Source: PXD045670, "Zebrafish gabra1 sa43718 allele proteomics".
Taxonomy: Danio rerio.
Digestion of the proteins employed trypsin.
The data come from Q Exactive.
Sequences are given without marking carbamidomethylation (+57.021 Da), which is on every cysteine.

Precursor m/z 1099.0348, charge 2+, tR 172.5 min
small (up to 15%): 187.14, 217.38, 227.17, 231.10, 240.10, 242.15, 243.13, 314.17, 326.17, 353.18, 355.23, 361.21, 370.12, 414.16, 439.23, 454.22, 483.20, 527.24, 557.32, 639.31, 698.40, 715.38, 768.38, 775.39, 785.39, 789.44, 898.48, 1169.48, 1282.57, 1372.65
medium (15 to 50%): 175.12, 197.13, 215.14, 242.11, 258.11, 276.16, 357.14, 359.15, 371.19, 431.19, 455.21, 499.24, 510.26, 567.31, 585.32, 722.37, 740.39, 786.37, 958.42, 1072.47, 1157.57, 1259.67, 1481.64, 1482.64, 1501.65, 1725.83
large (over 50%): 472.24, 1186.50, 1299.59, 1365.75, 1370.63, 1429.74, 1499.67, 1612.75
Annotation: 175.12 (y1 +R); 276.16 (y2 +T); 439.23 (y3 +Y); 510.26 (y4 +A); 639.31 (y5 +E); 786.37 (y6 +F); 958.42 (y8 +GD); 1072.47 (y9 +N); 1186.50 (y10 +N); 1299.59 (y11 +I); 1370.63 (y12 +A); 1499.67 (y13 +E); 1612.75 (y14 +I); 1725.83 (y15 +L); 215.14 (b2 +IT); 472.24 (b4 +EQ); 585.32 (b5 +L); 698.40 (b6 +I); 898.48 (b8 +EA); 1169.48 (y10-NH3); 1282.57 (y11-NH3); 1481.64 (y13-H2O); 1482.64 (y13-NH3); 197.13 (b2-H2O); 326.17 (b3-H2O); 454.22 (b4-H2O); 455.21 (b4-NH3); 567.31 (b5-H2O); 187.14 (a2); 557.32 (a5); 227.17 (internal-LI); 231.10 (internal-TE); 240.10 (internal-EQ-H2O); 242.15 (internal-QL); 243.13 (internal-IE); 258.11 (internal-EQ); 314.17 (internal-IEA); 353.18 (internal-EQL-H2O); 355.23 (internal-QLI); 359.15 (internal-TEQ); 371.19 (internal-EQL)
Putative peptide: ITEQLIEAINNGDFEAYTR
ID confidence: 90%
Chemical formula: C96H149N25O34
Error: -6.7 ppm
Explained intensity: 68%
Bond coverage: 15 of 18
From protein: calcium/calmodulin-dependent protein kinase (camk2g2, A0A8M2B3P7)
Taxon: Danio rerio